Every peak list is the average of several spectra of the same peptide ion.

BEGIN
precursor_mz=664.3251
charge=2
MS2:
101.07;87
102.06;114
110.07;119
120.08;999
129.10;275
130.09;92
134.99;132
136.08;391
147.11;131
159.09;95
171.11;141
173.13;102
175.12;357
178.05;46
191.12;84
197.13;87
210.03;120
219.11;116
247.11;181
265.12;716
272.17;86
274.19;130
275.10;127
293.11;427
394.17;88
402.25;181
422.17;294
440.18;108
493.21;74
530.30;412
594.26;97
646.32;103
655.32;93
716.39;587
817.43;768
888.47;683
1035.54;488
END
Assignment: EYFATWQQVR
ID confidence: high, 99%
Other candidates: none
Molecular formula: C62H86N16O17
Theoretical neutral mass: 1326.6357 Da
Share of listed intensity explained: 81%
Bond coverage: 8 of 9
Residues the ladder does not order: E1-Y2
Matched peaks: imm. Q at 101.07; a1 at 102.06; imm. F at 120.08; imm. Y at 136.08; imm. W at 159.09; y1 at 175.12; int(FA-CO) at 191.12; int(FA) at 219.11; a2 at 265.12; y2 at 274.19; b2-H2O at 275.10; b2 at 293.11; y3 at 402.25; b3-H2O at 422.17; b3 at 440.18; b4-H2O at 493.21; y4 at 530.30; b5-H2O at 594.26; p-H2O++ at 655.32; y5 at 716.39; y6 at 817.43; y7 at 888.47; y8 at 1035.54

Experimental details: Sample species: Escherichia coli. Fragmentation method: HCD.